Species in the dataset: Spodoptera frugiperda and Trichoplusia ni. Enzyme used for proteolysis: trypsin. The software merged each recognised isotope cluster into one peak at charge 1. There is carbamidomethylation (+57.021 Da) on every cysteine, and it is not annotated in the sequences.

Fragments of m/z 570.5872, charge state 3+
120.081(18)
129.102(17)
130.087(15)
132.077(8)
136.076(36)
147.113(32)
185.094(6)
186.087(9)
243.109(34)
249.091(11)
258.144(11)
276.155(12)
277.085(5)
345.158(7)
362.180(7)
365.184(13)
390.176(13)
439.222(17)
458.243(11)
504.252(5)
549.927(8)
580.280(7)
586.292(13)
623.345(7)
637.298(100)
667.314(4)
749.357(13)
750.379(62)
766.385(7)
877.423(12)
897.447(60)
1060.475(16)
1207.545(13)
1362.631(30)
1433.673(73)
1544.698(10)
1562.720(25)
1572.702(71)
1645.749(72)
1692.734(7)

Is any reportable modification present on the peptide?
Yes, report oxidation on M1.

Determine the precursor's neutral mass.
Take the m/z, subtract 1.00728, multiply what remains by 3, and you get 1708.740 Da.

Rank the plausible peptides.
M(+15.99)EAAREEQYFYEK
ID confidence: 0.99

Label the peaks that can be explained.
147.113 -> y1, 276.155 -> y2, 439.222 -> y3, 586.292 -> y4, 749.357 -> y5, 877.423 -> y6, 1362.631 -> y10, 1433.673 -> y11, 1562.720 -> y12, 277.085 -> b2, 129.102 -> y1-H2O, 130.087 -> y1-NH3, 258.144 -> y2-H2O, 637.298 -> y9-H2O²⁺, 1544.698 -> y12-H2O, 1060.475 -> b9-CH4SO, 1207.545 -> b10-CH4SO, 249.091 -> a2, 120.081 -> immonium F, 136.076 -> immonium Y

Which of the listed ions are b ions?
b2.

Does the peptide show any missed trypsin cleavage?
Missed sites: 1, after R5.